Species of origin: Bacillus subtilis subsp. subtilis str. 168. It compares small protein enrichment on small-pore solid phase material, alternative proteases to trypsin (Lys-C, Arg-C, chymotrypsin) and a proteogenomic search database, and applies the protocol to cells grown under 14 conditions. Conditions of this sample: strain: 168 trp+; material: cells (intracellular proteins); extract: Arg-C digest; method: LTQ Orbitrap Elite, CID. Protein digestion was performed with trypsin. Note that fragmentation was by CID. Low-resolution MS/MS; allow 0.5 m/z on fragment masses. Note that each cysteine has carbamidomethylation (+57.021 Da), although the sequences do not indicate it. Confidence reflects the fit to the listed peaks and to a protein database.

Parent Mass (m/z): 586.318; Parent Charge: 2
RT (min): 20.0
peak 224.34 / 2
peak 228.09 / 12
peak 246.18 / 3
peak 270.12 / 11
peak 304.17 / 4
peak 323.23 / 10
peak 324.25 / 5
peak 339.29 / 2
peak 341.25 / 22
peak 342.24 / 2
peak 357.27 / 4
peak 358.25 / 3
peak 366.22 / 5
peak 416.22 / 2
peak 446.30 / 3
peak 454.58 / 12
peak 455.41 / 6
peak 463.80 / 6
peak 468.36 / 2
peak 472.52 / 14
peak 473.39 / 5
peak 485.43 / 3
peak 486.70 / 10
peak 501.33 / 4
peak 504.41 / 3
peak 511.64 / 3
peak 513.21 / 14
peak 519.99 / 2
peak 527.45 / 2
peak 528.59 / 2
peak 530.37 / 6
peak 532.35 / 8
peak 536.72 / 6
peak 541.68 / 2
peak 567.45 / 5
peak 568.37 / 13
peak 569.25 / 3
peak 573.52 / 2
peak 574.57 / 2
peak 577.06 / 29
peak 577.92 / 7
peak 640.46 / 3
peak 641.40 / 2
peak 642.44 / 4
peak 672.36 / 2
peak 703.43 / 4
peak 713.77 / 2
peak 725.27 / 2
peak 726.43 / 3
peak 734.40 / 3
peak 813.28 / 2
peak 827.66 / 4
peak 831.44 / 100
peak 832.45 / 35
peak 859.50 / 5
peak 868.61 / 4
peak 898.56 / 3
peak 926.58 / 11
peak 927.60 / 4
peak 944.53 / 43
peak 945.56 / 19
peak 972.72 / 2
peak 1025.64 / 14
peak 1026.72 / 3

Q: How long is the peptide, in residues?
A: 10 residues long.

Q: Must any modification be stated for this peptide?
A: Nope.

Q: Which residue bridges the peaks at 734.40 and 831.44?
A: The interval measures 97.04 and matches proline (P), residue mass 97.05.

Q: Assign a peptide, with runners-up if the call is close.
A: VKLPSDVEER 0.99

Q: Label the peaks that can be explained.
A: 304.17 [y2], 532.35 [y4], 734.40 [y6], 831.44 [y7], 944.53 [y8], 228.09 [b2], 341.25 [b3], 640.46 [b6], 868.61 [b8], 926.58 [y8-H2O], 323.23 [b3-H2O], 832.45 [y7 iso1], 927.60 [y8-H2O iso1], 945.56 [y8 iso1]

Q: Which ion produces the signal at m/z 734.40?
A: The m/z 734.40 peak is y6, meaning the last 6 residues (SDVEER), charge 1+.

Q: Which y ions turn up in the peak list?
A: y2, y4, y6, y7 and y8.